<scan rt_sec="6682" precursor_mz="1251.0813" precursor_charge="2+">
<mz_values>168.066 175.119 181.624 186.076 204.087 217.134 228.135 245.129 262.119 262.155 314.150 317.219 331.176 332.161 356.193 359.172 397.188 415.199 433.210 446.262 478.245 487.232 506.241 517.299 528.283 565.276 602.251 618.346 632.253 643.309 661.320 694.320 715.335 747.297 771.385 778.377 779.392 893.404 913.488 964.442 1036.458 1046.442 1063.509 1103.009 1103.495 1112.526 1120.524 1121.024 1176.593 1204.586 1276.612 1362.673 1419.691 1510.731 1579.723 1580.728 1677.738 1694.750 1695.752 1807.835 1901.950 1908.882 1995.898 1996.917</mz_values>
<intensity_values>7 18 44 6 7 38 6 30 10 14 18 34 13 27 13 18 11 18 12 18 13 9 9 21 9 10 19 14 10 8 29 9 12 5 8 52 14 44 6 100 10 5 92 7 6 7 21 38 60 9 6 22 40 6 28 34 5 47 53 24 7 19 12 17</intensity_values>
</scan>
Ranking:
1. GGFPFSTLDC[Carbamidomethyl]GWIVADC[Carbamidomethyl]TAEGLK, 99%
Monoisotopic mass: 2500.1403 Da
Intensity explained: 74%
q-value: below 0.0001
Species: Cricetulus griseus
Neutral mass: 2500.148 Da
Order not fixed by the main ion series: G1-F3, G21-K23
Assigned peaks:
317.219	y3
446.262	y4
517.299	y5
618.346	y6
778.377	y7
893.404	y8
964.442	y9
1063.509	y10
1176.593	y11
1362.673	y12
1419.691	y13
1579.723	y14
1694.750	y15
1807.835	y16
1908.882	y17
1120.524	y20^2+
262.119	b3
359.172	b4
506.241	b5
694.320	b7
1677.738	y15-NH3
331.176	a4
478.245	a5
217.134	int(FP-CO)
245.129	int(FP)
314.150	int(PFS-H2O)
332.161	int(PFS)
433.210	int(PFST)
661.320	int(PFSTLD)
1121.024	y20^2+ isotope
1580.728	y14 isotope
1695.752	y15 isotope

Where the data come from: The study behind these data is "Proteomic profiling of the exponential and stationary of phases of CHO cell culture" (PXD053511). The sample derives from Cricetulus griseus. The peptides come from proteins digested with trypsin. MS2 spectra: HCD, acquired on Orbitrap Eclipse.